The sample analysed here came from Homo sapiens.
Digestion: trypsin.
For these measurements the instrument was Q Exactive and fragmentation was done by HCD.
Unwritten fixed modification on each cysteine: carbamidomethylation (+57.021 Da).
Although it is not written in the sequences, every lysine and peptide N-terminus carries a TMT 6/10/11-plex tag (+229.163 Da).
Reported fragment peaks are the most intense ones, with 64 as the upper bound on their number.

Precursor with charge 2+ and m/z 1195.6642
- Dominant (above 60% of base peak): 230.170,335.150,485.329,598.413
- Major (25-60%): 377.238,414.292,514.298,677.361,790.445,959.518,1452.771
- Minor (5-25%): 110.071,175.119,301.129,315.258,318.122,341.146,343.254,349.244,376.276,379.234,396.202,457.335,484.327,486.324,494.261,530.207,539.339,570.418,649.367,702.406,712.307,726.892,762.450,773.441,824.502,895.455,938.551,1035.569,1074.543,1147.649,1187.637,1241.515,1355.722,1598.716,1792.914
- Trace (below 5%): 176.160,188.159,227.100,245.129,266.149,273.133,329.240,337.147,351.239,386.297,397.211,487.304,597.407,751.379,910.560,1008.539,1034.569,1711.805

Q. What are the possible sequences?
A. LAALPENPPAIDWAYYK, probability 99%

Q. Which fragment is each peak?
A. y1 = 376.28 | y2 = 539.34 | y3 = 702.41 | y4 = 773.44 | y5 = 959.52 | y6 = 1074.54 | y7 = 1187.64 | y9 = 1355.72 | y10 = 1452.77 | y10²⁺ = 726.89 | y13 = 1792.91 | b1 = 343.25 | b2 = 414.29 | b3 = 485.33 | b4 = 598.41 | b6 = 824.50 | b7 = 938.55 | a1 = 315.26 | a2 = 386.30 | a3 = 457.34 | a4 = 570.42 | a7 = 910.56 | internal-PPA = 266.15 | internal-PEN = 341.15 | internal-PPAI = 379.23 | internal-PAID = 397.21 | internal-PPAID = 494.26 | cleaved tag = 230.17
Likely also present: FHYLPFLPSTEDVYDCR [z=2] - y1 = 175.12 | y2 = 335.15 | b2 = 514.30 | b3 = 677.36 | y5 = 712.31 | b4 = 790.45 | b6 = 1034.57 | b7 = 1147.65 | y10 = 1241.52 | y13 = 1598.72 | y14 = 1711.81